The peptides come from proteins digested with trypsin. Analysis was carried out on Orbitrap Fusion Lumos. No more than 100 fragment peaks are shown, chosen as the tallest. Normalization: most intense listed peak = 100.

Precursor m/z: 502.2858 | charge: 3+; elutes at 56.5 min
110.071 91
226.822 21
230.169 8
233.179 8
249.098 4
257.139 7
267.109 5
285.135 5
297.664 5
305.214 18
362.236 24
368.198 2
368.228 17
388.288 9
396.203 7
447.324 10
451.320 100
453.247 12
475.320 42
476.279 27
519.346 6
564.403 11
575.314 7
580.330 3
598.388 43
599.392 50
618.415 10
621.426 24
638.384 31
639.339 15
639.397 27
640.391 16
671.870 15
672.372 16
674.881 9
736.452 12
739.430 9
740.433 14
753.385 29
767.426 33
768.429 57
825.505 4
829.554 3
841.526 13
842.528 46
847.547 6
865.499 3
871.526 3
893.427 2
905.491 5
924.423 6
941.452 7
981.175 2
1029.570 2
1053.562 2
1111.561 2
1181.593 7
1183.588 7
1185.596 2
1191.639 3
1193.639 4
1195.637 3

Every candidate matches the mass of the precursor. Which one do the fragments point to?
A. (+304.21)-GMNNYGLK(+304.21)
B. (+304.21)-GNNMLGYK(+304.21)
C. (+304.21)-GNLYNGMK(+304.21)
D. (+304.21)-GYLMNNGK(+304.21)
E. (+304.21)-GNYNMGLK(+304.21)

(+304.21)-GNYNMGLK(+304.21), listed as E.

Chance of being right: 99%
Assignments: 305.214 tag ion, 362.236 b1, 451.320 y1, 476.279 b2, 564.403 y2, 621.426 y3, 639.339 b3, 753.385 b4, 924.423 b6-NH3, 941.452 b6, 1029.570 y6